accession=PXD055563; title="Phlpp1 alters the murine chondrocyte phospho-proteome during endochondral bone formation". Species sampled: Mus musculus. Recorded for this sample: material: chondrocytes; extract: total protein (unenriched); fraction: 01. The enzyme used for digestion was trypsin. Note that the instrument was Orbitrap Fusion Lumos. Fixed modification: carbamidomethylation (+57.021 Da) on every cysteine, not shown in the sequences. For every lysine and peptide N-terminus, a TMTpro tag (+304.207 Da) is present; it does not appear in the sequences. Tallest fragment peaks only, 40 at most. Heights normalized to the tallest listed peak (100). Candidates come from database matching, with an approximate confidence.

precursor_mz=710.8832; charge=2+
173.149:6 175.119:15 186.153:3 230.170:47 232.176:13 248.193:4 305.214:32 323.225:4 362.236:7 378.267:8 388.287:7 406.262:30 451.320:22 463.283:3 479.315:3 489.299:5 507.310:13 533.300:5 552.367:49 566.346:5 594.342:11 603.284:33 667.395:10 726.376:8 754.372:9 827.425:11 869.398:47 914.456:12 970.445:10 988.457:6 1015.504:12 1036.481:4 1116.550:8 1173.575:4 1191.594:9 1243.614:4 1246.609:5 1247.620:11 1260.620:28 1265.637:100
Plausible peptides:
  TTSCDTK [almost certain, 99%]
Chemical formula: C46[13C]14H103N11[15N]4O21S
Theoretical neutral mass: 1419.7525 Da
Precursor mass error: -0.4 ppm
Explained intensity: 48%
Bond coverage: 6 of 6
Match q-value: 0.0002
Source protein: C-type mannose receptor 2 (Mrc2, Q64449)
Position in protein: 1230-1236
Order taken from the database: none
Fragment annotation: 305.214 whole tag, 378.267 a1, 406.262 b1, 451.320 y1, 479.315 a2, 489.299 b2-H2O, 507.310 b2, 552.367 y2, 566.346 a3, 594.342 b3, 667.395 y3, 726.376 a4, 754.372 b4, 827.425 y4, 869.398 b5, 914.456 y5, 970.445 b6, 1015.504 y6